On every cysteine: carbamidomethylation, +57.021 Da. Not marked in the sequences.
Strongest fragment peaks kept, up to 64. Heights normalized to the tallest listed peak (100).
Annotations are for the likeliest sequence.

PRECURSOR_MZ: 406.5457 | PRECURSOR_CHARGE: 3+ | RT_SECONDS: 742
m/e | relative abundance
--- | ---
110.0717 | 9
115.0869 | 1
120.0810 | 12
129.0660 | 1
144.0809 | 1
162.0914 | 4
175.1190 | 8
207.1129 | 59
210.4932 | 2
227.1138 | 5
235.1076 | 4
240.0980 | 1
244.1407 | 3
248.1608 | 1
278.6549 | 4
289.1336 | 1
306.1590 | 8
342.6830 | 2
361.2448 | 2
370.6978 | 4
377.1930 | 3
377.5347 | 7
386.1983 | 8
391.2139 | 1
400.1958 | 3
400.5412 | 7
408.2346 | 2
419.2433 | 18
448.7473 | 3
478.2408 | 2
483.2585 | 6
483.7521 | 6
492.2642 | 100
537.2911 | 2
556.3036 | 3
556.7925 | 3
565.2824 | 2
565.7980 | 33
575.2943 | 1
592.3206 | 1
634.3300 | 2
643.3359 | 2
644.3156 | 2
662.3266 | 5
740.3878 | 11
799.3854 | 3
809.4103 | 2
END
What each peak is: 175.1190 y1 +R, 306.1590 y2 +M, 419.2433 y3 +L, 556.3036 y4 +H, 278.6549 y4 2+, 643.3359 y5 +S, 740.3878 y6 +P, 370.6978 y6 2+, 448.7473 y7 2+ +R, 492.2642 y8 2+ +S, 565.7980 y9 2+ +F, 377.5347 y9 3+, 235.1076 b2 +SF, 478.2408 b4 +SR, 575.2943 b5 +P, 662.3266 b6 +S, 799.3854 b7 +H, 400.1958 b7 2+, 289.1336 y2-NH3, 483.2585 y8-H2O 2+, 483.7521 y8-NH3 2+, 556.7925 y9-H2O 2+, 644.3156 b6-H2O, 207.1129 a2, 634.3300 a6, 400.5412 prec-H2O 3+, 244.1407 internal SR, 110.0717 imm. H, 120.0810 imm. F
Shortlist: {"SFSRPSHLMR": "firm, 99%"}
Protein match: Zinc finger protein 473 (ZNF473, Q8WTR7)
Location: 467-476
Protein's organism: Homo sapiens
Observed mass: 1216.615 Da

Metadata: Sampled organism(s): Homo sapiens. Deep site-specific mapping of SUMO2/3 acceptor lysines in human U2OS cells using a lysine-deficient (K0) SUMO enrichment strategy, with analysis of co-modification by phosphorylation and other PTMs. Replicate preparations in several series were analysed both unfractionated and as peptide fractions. Sample details: strain: U2OS; material: cells; method: Q Exactive HF; fraction: F6. Digestion enzyme: trypsin. Acquired with HCD fragmentation.